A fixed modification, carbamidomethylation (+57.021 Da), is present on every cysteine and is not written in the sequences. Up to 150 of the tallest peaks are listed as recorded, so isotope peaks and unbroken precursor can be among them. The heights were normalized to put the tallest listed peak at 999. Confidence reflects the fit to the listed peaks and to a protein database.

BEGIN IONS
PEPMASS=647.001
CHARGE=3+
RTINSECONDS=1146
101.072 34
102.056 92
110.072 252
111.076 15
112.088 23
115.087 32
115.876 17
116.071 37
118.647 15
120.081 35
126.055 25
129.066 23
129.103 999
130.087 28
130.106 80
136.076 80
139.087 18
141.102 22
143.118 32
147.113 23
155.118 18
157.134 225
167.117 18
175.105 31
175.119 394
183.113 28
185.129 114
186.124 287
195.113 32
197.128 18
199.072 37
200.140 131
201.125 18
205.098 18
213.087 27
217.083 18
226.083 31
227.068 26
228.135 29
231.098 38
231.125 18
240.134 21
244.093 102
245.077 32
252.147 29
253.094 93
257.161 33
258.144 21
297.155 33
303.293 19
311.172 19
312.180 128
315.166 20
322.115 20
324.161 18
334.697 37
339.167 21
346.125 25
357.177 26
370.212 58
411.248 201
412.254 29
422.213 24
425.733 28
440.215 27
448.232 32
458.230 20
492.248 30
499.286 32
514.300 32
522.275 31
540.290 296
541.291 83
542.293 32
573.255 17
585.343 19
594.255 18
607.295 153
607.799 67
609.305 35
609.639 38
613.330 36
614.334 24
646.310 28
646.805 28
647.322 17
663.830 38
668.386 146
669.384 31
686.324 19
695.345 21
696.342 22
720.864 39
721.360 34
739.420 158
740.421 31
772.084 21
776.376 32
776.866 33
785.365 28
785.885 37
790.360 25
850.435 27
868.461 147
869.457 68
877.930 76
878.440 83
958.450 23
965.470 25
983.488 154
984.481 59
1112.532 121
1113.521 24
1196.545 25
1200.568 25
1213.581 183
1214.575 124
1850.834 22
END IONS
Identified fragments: 175.119 is y1+ | 312.180 is y2+ | 411.248 is y3+ | 540.290 is y4+ | 668.386 is y5+ | 334.697 is y5++ | 739.420 is y6+ | 370.212 is y6++ | 868.461 is y7+ | 983.488 is y8+ | 492.248 is y8++ | 1112.532 is y9+ | 1213.581 is y10+ | 607.295 is y10++ | 663.830 is y11++ | 720.864 is y12++ | 785.365 is y13++ | 877.930 is y15++ | 609.305 is y16+++ | 185.129 is b2+ | 499.286 is b5+ | 613.330 is b6+ | 1200.568 is b11+ | 522.275 is y4-H2O+ | 425.733 is y7-H2O++ | 965.470 is y8-H2O+ | 1196.545 is y10-NH3+ | 776.376 is y13-H2O++ | 776.866 is y13-NH3++ | 167.117 is b2-H2O+ | 157.134 is a2+ | 101.072 is AG-CO internal | 129.066 is AG internal | 186.124 is GK internal | 200.140 is AK internal | 213.087 is TE-H2O internal | 217.083 is ED-CO internal | 226.083 is EN-H2O internal | 227.068 is ED-H2O internal | 228.135 is NI internal | 231.098 is TE internal | 240.134 is KE-H2O internal | 244.093 is EN internal | 245.077 is ED internal | 257.161 is AGK internal | 258.144 is KE internal | 297.155 is GKE-H2O internal | 315.166 is GKE internal | 339.167 is ENI-H2O internal | 346.125 is TED internal | 357.177 is ENI internal | 102.056 is imm(E) | 110.072 is imm(H) | 112.088 is imm(R-NH3) | 111.076 is imm(H) iso1 | 412.254 is y3+ iso1 | 541.291 is y4+ iso1 | 542.293 is y4+ iso2 | 607.799 is y10++ iso1 | 609.639 is y16+++ iso1 | 614.334 is b6+ iso1 | 669.384 is y5+ iso1 | 721.360 is y12++ iso1 | 740.421 is y6+ iso1 | 869.457 is y7+ iso1 | 1214.575 is y10+ iso1
Sequences that fit: {"LAGKENITEDEAKEVHR": "99%"}
PTMs: none; Elemental formula: C81H135N25O30; Calculated monoisotopic mass: 1937.9807 Da; Share of listed intensity explained: 66%; Bond coverage: 15 of 16; Organism: Homo sapiens; Neutral mass: 1937.981 Da

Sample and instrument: This one is from Homo sapiens. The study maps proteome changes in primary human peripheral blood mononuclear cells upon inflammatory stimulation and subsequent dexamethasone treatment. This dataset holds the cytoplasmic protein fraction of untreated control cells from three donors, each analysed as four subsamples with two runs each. Conditions of this sample: material: peripheral blood mononuclear cells; treatment: untreated control; extract: cytoplasmic proteins; method: LC-MS/MS, Q Exactive. Proteins were subjected to digestion with trypsin. These are HCD spectra.